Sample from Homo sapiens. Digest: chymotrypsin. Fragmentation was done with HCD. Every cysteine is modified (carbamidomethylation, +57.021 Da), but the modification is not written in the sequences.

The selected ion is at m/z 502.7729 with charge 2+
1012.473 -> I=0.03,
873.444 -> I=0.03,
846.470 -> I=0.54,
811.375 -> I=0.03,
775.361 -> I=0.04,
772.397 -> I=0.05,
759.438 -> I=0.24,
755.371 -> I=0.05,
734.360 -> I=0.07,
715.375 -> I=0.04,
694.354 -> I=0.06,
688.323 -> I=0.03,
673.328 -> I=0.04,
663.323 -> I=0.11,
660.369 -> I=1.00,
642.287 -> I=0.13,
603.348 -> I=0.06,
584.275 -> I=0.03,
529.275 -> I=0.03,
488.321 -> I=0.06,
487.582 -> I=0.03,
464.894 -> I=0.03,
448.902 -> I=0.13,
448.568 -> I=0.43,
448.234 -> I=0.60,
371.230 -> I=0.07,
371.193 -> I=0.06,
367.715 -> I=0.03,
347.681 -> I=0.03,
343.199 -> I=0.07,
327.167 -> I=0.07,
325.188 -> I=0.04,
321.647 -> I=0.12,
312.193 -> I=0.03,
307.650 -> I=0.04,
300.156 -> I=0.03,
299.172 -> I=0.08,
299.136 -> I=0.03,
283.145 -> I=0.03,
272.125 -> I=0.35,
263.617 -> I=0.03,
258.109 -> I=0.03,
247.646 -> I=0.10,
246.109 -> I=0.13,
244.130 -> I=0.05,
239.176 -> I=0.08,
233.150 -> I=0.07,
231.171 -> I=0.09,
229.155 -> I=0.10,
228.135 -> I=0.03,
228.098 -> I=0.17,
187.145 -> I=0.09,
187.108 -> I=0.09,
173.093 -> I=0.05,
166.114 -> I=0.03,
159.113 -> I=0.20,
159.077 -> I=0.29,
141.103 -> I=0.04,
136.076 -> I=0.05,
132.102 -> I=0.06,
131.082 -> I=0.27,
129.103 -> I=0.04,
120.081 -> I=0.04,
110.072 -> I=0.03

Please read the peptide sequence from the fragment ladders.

The precursor at m/z 502.7729, charge 2+, has a neutral mass of 1003.531 Da.

The y ladder begins at 19.018 (water plus a proton) and is read from the C-terminus:
y1 132.102: +113.084 = L/I
y2 233.150: +101.048 = T
y4 488.321: +255.171 = a gap that fits R + V (order open)
y5 603.348: +115.027 = D
y6 660.369: +57.021 = G
y7 759.438: +99.069 = V
y8 846.470: +87.032 = S
What remains between the final y ion and the whole peptide (MH+)? 158.07 = a gap that fits A + S, or G + T (order open)

From a start of one proton (1.007), the b ions read from the N-terminal end:
b2 159.077: +158.070 = a gap that fits A + S, or G + T (order open)
b3 246.109: +87.032 = S
b? 673.328: +427.219 = residues left unassigned
b? 772.397: +99.069 = V
b? 873.444: +101.047 = T
How far from the last b ion to MH+ minus water? 113.08 = L/I

From b 673.328, y 488.321 and the neutral mass: 156.10 = R

So far the sequence reads <158.070>SVGDRVTL, with masses in place of the unread parts. Any L could be I.

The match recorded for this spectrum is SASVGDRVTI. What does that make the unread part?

158.070: SA, 158.069 by calculation
Calculated mass 1003.530 Da; observed 1003.531 Da.

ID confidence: firm, 99%
Identified fragments: 132.102 [y1] | 233.150 [y2] | 488.321 [y4] | 603.348 [y5] | 660.369 [y6] | 759.438 [y7] | 846.470 [y8] | 159.077 [b2] | 246.109 [b3] | 673.328 [b7] | 772.397 [b8] | 873.444 [b9] | 228.098 [b3-H2O] | 327.167 [b4-H2O] | 755.371 [b8-NH3] | 131.082 [a2] | 159.113 [internal SV-CO] | 187.108 [internal SV] | 244.130 [internal SVG] | 272.125 [internal VGD]